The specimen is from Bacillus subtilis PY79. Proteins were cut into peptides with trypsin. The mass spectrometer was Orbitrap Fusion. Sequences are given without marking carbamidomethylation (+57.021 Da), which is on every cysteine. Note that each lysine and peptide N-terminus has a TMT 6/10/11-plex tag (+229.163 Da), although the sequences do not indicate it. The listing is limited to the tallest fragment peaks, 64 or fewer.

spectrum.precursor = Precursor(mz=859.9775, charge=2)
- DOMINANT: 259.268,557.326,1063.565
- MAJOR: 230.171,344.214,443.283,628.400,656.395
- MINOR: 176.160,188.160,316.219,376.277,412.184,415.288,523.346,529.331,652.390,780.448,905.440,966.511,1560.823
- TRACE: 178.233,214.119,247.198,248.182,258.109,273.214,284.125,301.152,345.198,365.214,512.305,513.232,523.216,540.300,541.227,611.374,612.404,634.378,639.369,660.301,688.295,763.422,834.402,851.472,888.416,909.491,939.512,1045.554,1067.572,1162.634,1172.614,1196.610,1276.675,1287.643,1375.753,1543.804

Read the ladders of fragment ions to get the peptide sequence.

The uncharged mass of the precursor at m/z 859.9775 (2+) is 1717.940 Da.

With water plus a proton (19.018) as the starting point, the y ladder from the C-terminus reads:
y1 376.277: +357.259 = K(+229.16)
y2 523.346: +147.069 = F
y3 652.390: +129.044 = E
y4 780.448: +128.058 = Q
y5 909.491: +129.043 = E
y6 966.511: +57.020 = G
y7 1063.565: +97.054 = P
y8 1162.634: +99.069 = V
y9 1276.675: +114.041 = N
y10 1375.753: +99.078 = V
Intact peptide (MH+) less the final y ion: 343.19 = N with the terminal +229.16

b ions: N-terminus first, starting mass one proton (1.007):
b1 344.214: +343.207 = N with the terminal +229.16
b2 443.283: +99.069 = V
b3 557.326: +114.043 = N
b4 656.395: +99.069 = V
b ion 939.512: +283.117 = a gap (could be P + W, in either order)
b ion 1067.572: +128.060 = Q
b ion 1196.610: +129.038 = E
From the final b ion to the whole peptide (MH+ minus water): 504.33 = a gap (could be F + K(+229.16), in either order)

Answer: the peptide is NVNVPGEQEFK, with calculated mass 1717.940 Da.

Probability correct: 0.99
Annotated peaks: 214.119 -> internal VN, 230.171 -> cleaved tag, 258.109 -> internal EQ, 284.125 -> internal PGE, 316.219 -> a1, 344.214 -> b1, 376.277 -> y1, 412.184 -> internal PGEQ, 415.288 -> a2, 443.283 -> b2, 523.346 -> y2, 529.331 -> a3, 540.300 -> b3-NH3, 541.227 -> internal PGEQE, 557.326 -> b3, 628.400 -> a4, 634.378 -> y3-H2O, 639.369 -> b4-NH3, 652.390 -> y3, 656.395 -> b4, 688.295 -> internal PGEQEF, 763.422 -> y4-NH3, 780.448 -> y4, 851.472 -> precursor-NH3^2+, 909.491 -> y5, 939.512 -> b7, 966.511 -> y6, 1045.554 -> y7-H2O, 1063.565 -> y7, 1067.572 -> b8, 1162.634 -> y8, 1196.610 -> b9, 1276.675 -> y9, 1375.753 -> y10